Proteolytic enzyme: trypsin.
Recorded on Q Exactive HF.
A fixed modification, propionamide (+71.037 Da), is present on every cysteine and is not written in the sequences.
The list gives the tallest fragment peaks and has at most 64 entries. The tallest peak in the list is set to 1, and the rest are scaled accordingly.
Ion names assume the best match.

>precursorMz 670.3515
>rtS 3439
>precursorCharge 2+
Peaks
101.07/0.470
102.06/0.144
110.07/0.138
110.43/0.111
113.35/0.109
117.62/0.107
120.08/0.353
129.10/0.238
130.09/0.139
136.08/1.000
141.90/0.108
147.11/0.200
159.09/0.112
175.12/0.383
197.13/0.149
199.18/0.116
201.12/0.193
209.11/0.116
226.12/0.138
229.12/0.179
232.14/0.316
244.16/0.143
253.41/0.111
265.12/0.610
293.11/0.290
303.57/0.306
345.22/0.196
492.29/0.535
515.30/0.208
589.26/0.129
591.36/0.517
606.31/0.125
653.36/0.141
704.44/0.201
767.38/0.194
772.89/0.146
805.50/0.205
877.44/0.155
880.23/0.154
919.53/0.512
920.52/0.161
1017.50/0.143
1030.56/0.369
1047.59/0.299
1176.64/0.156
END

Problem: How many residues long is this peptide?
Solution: Number of residues: 11.

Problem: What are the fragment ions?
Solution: 101.07 (Imm-Q); 102.06 (Imm-E); 120.08 (Imm-F); 136.08 (Imm-Y); 175.12 (y1); 232.14 (y2); 265.12 (a2); 293.11 (b2); 345.22 (y3); 492.29 (y4); 515.30 (y9-H2O++); 591.36 (y5); 704.44 (y6); 805.50 (y7); 919.53 (y8); 1030.56 (y9-NH3); 1047.59 (y9); 1176.64 (y10)

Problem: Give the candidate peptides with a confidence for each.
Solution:
1) YEQNTLVFLGR, 0.99